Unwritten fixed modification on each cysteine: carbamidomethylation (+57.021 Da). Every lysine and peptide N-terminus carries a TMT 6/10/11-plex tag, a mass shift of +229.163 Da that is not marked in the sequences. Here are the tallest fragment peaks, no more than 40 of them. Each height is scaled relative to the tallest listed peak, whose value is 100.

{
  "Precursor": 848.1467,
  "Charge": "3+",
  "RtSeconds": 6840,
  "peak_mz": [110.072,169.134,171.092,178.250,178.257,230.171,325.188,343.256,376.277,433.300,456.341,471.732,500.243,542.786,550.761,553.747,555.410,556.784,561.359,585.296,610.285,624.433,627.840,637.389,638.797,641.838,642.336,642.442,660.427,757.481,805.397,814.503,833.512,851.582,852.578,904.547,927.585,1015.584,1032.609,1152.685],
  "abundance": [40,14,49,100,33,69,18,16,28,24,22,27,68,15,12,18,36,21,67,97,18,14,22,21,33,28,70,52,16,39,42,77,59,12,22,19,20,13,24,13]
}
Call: CLDDYH[+15.9949]GLGLILIGPVGAGK
Confidence: favoured, 65%
Other possibilities: -
Observed mass: 2541.418 Da
Interpreted peaks:
immonium H	110.07
cleaved tag	230.17
internal PVGA	325.19
y(1)	376.28
y(2)	433.30
b(7)^2	553.75
y(4)	561.36
b(8)^2	610.29
b(9)^2	638.80
y(5)	660.43
y(6)	757.48
y(7)	814.50
y(8)	927.59

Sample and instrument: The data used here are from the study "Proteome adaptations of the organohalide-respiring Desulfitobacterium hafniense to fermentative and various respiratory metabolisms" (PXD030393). Sample species: Desulfitobacterium hafniense DCB-2. Experimental condition: strain: DCB-2; material: cells; extract: OFF-Gel peptide fraction; fraction: 05. Cleavage enzyme: trypsin. Mass spectrometer Orbitrap Fusion Lumos, fragmentation HCD.